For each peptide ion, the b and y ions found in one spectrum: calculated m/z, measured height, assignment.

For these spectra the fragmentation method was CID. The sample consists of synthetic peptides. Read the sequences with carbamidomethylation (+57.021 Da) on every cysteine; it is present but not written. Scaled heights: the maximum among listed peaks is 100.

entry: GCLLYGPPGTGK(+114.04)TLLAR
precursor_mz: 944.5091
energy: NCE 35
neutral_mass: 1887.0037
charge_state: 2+
peak_mz: [1281.73, 1224.71, 612.86, 1444.79, 722.90, 916.00, 779.44, 872.53, 1127.65, 641.37, 664.31, 573.37, 607.29, 835.98, 331.14, 444.23, 1642.86, 858.42, 564.33, 815.51, 1030.60, 472.32, 515.80, 761.37, 915.44, 973.58, 1016.49, 1315.65, 1713.90, 359.24, 658.33, 821.93, 857.45, 1557.87, 487.29, 765.39, 1416.69, 1529.78, 1073.51]
ab: [100, 79, 61, 31, 22, 19, 18, 17, 17, 15, 14, 11, 10, 9, 8, 7, 7, 6, 5, 5, 5, 4, 4, 4, 4, 4, 4, 4, 4, 3, 3, 3, 3, 3, 2, 2, 2, 2, 1]
annotation: ["y12", "y11", "y11^2+", "y13", "y13^2+", "y16^2+", "y14^2+", "y7", "y10", "y12^2+", "b6", "y5", "b5", "y15^2+", "b3", "b4", "b15", "b8", "y10^2+", "y6", "y9", "y4", "y9^2+", "b7", "b9", "y8", "b10", "b12", "b16", "y3", "b12^2+", "b15^2+", "b16^2+", "y14", "y8^2+", "b14^2+", "b13", "b14", "b11"]

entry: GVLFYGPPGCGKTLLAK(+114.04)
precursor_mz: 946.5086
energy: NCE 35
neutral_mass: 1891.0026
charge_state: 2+
peak_mz: [1255.68, 1312.70, 1560.82, 628.34, 1631.86, 332.19, 868.46, 1447.74, 738.39, 445.28, 656.86, 811.92, 637.33, 844.53, 1475.77, 1158.63, 580.31, 816.43, 918.00, 1048.49, 417.25, 1061.58, 659.41, 558.36, 888.46, 1233.61, 1334.66, 734.39, 780.92, 787.50, 831.44, 1004.56, 724.37, 1622.84, 579.82, 667.83, 1105.51, 270.18, 502.78, 531.29, 617.31]
ab: [100, 79, 51, 44, 40, 38, 29, 27, 26, 24, 24, 24, 21, 19, 18, 17, 12, 11, 11, 11, 9, 9, 8, 6, 6, 6, 6, 5, 5, 5, 4, 4, 3, 3, 2, 2, 2, 1, 1, 1, 1]
annotation: ["y11", "y12", "b15", "y11^2+", "b16", "y2", "y15^2+", "b14", "y13^2+", "y3", "y12^2+", "y14^2+", "b6", "y7", "y13", "y10", "b5", "b16^2+", "y16^2+", "b10", "b4", "y9", "y5", "y4", "b9", "b12", "b13", "b7", "b15^2+", "y6", "b8", "y8", "b14^2+", "y14", "y10^2+", "b13^2+", "b11", "b3", "y8^2+", "y9^2+", "b12^2+"]

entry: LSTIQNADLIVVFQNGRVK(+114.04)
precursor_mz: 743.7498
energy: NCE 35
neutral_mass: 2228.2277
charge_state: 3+
peak_mz: [908.00, 964.54, 843.97, 687.39, 815.45, 962.52, 1015.06, 573.35, 786.95, 360.22, 935.51, 728.39, 261.16, 693.91, 956.50, 1061.59, 1069.59, 531.30, 1058.58, 481.76, 637.37, 1168.66, 516.33, 985.05, 580.83, 657.36, 415.26, 751.43, 1160.65, 543.31, 1267.73, 408.23, 302.17, 287.18, 344.20, 1414.79]
ab: [100, 75, 68, 64, 46, 39, 33, 32, 31, 26, 25, 24, 22, 22, 20, 18, 17, 16, 16, 14, 13, 13, 12, 12, 11, 10, 8, 8, 8, 7, 7, 5, 4, 2, 2, 1]
annotation: ["y15^2+", "y16^2+", "y14^2+", "y5", "y6", "y7", "y17^2+", "y4", "y13^2+", "y2", "b17^2+", "b7", "y1", "y11^2+", "b9", "y8", "b10", "y8^2+", "y18^2+", "y7^2+", "y10^2+", "b11", "y3", "b18^2+", "y9^2+", "b6", "b4", "y12^2+", "y9", "b5", "b12", "y6^2+", "b3", "y4^2+", "y5^2+", "b13"]

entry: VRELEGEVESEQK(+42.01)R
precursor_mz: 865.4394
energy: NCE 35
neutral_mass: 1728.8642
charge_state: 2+
peak_mz: [1103.53, 689.36, 1041.52, 627.35, 917.47, 813.41, 1257.60, 473.28, 1474.70, 818.40, 1232.58, 1345.66, 1555.76, 1385.65, 912.48, 498.30, 385.22, 602.33, 684.37, 815.91, 1046.51, 1128.55, 256.18, 778.38, 345.22, 629.30, 737.85]
ab: [100, 61, 61, 52, 42, 41, 41, 25, 21, 20, 19, 18, 16, 15, 14, 8, 7, 6, 6, 6, 6, 6, 3, 3, 2, 2, 1]
annotation: ["y9", "y5", "b9", "b5", "y7", "b7", "b11", "y3", "y12", "y6", "y10", "y11", "b13", "b12", "b8", "b4", "b3", "y4", "b6", "y13^2+", "y8", "b10", "b2", "b13^2+", "y2", "b11^2+", "y12^2+"]

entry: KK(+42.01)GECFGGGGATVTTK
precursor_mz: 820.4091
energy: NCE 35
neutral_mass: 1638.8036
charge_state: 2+
peak_mz: [1341.61, 848.45, 756.36, 1291.61, 1155.55, 995.52, 349.21, 792.37, 299.21, 791.43, 849.39, 1392.66, 696.83, 1091.49, 485.27, 645.30, 448.28, 549.32, 734.40, 1284.59, 906.41, 1192.54, 677.38, 620.36, 646.31, 963.44, 1493.71, 248.16, 356.23, 482.22, 578.28, 596.77, 747.36, 671.31, 510.73, 546.25, 1020.46, 498.26, 642.80, 1511.72]
ab: [100, 55, 50, 44, 42, 35, 30, 27, 24, 19, 18, 18, 17, 16, 14, 13, 11, 10, 10, 9, 8, 8, 7, 6, 6, 6, 6, 5, 4, 4, 4, 4, 4, 3, 2, 2, 2, 1, 1, 1]
annotation: ["y14", "y10", "y15^2+", "b13", "y12", "y11", "y3", "b6", "b2", "y9", "b7", "b14", "b14^2+", "b11", "b4", "b5", "y4", "y5", "y8", "y13", "b8", "b12", "y7", "y6", "b13^2+", "b9", "b15", "y2", "b3", "b9^2+", "y12^2+", "b12^2+", "b15^2+", "y14^2+", "b10^2+", "b11^2+", "b10", "y11^2+", "y13^2+", "y15"]

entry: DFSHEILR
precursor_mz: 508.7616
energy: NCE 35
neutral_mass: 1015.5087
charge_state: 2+
peak_mz: [377.71, 451.25, 530.33, 754.42, 334.20, 667.39, 401.29, 175.12, 616.24, 487.19, 263.10, 842.40, 288.20, 729.32, 350.13]
ab: [100, 85, 57, 54, 49, 36, 24, 14, 14, 13, 12, 12, 10, 9, 4]
annotation: ["y6^2+", "y7^2+", "y4", "y6", "y5^2+", "y5", "y3", "y1", "b5", "b4", "b2", "b7", "y2", "b6", "b3"]

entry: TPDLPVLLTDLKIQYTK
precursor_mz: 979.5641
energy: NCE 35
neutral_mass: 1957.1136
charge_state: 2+
peak_mz: [766.46, 823.00, 880.51, 1531.91, 1109.62, 1222.70, 1335.79, 893.55, 652.37, 1008.57, 849.51, 1065.58, 427.22, 780.46, 929.04, 539.28, 736.42, 950.56, 1419.85, 314.13, 411.22, 668.40, 906.51, 1547.90, 623.34, 1178.67, 1306.76, 1434.86, 524.27, 1710.97, 710.43, 504.79, 555.31, 653.88, 717.93, 774.46, 855.99, 1760.02, 1812.02, 1644.99]
ab: [100, 83, 70, 69, 57, 42, 32, 30, 21, 21, 16, 14, 13, 13, 13, 12, 12, 12, 12, 10, 10, 10, 10, 8, 7, 7, 7, 7, 4, 4, 3, 2, 2, 2, 2, 2, 2, 2, 2, 1]
annotation: ["y13^2+", "y14^2+", "y15^2+", "y13", "y9", "y10", "y11", "y7", "y5", "y8", "b8", "b10", "b4", "y6", "y16^2+", "y4", "b7", "b9", "b13", "b3", "y3", "y11^2+", "b16^2+", "b14", "b6", "b11", "b12", "y12", "b5", "b15", "b13^2+", "y8^2+", "y9^2+", "b12^2+", "y12^2+", "b14^2+", "b15^2+", "y15", "b16", "y14"]

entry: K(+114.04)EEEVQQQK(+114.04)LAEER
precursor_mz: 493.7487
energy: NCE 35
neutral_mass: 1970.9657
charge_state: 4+
peak_mz: [504.24, 452.56, 678.33, 433.20, 429.20, 622.32, 558.29, 513.93, 617.33, 630.27, 734.87, 415.22, 557.26, 430.24, 671.86, 365.17, 729.34, 304.16, 448.24, 252.62, 372.19, 736.38, 309.17, 534.27, 599.96, 315.64, 501.23, 577.28, 770.39, 175.12, 857.40, 217.11, 287.16, 186.60, 251.12, 859.46]
ab: [100, 86, 72, 54, 46, 43, 41, 38, 38, 34, 32, 27, 25, 23, 19, 18, 18, 15, 15, 9, 9, 9, 8, 5, 5, 4, 4, 4, 4, 3, 3, 2, 2, 1, 1, 1]
annotation: ["y4", "b9^3+", "b9^2+", "y3", "b6^2+", "y9^2+", "y8^2+", "b11^3+", "y5", "b4", "b10^2+", "y9^3+", "b8^2+", "y6^2+", "y10^2+", "b5^2+", "b5", "y2", "y10^3+", "y4^2+", "b2", "y11^2+", "y5^2+", "y12^3+", "b13^3+", "b4^2+", "b3", "y13^3+", "b11^2+", "y1", "b6", "y3^2+", "y6^3+", "b2^2+", "b3^2+", "y6"]